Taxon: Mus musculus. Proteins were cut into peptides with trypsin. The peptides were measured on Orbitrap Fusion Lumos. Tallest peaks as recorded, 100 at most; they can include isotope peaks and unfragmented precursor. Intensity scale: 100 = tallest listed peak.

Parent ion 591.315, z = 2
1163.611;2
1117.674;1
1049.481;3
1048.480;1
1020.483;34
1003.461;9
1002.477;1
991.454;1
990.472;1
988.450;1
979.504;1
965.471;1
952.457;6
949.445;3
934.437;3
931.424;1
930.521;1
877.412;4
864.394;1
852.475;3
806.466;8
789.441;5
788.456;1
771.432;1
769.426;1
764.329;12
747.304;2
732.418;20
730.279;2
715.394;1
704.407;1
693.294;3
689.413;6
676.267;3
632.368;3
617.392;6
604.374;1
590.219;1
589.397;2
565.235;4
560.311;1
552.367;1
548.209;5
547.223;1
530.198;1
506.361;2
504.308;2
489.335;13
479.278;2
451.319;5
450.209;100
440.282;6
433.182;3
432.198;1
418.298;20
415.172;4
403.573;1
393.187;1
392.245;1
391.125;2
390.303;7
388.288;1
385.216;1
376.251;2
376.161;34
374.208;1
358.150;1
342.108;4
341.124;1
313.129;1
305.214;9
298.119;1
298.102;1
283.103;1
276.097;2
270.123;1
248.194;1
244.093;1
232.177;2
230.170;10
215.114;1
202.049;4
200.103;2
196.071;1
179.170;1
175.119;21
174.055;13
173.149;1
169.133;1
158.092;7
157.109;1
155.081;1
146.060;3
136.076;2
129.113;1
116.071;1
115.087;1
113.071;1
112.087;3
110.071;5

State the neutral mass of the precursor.
From (m/z − 1.00728) × 2 we get 1180.615 Da.

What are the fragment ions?
imm. R-NH3 = 112.087 | imm. R = 129.113 | y1-H2O = 157.109 | y1-NH3 = 158.092 | y1 = 175.119 | AQ internal = 200.103 | QD internal = 244.093 | GW(diox) internal = 276.097 | intact tag = 305.214 | y2-NH3 = 376.161 | a1 = 390.303 | DGW(diox) internal = 391.125 | y2 = 393.187 | b1 = 418.298 | y3-H2O = 432.198 | y3-NH3 = 433.182 | y3 = 450.209 | b2 = 489.335 | y4-H2O = 547.223 | y4-NH3 = 548.209 | y4 = 565.235 | a3 = 589.397 | b3 = 617.392 | y5-NH3 = 676.267 | y5 = 693.294 | b4-NH3 = 715.394 | b4 = 732.418 | y6-NH3 = 747.304 | y6 = 764.329 | b5-H2O = 771.432 | b5 = 789.441

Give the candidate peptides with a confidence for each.
1. (tmtpro)-LAQDGW(diox)R, probability 0.90

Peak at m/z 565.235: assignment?
The signal at m/z 565.235 is annotated y4: the last 4 residues (DGWR), charge 1+.

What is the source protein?
Alpha-N-acetylgalactosaminidase (Naga, Q9QWR8), residues 62 to 68.

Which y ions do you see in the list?
y1, y2, y3, y4, y5 and y6.